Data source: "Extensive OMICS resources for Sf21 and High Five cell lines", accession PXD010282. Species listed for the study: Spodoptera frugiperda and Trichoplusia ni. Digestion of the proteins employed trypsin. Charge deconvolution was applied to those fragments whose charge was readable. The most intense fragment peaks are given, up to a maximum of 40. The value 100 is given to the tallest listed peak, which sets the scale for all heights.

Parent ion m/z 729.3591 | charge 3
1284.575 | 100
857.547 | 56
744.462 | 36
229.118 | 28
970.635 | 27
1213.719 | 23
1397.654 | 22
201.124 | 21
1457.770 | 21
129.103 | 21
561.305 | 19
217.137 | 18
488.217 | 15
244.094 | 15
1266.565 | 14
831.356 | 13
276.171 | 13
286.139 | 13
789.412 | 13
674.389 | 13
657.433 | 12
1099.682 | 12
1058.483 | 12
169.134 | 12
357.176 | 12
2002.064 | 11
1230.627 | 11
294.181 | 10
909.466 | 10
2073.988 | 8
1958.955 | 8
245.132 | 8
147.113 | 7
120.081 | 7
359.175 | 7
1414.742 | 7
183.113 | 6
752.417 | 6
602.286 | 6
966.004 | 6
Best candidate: not identified
Precursor neutral mass: 2185.055 Da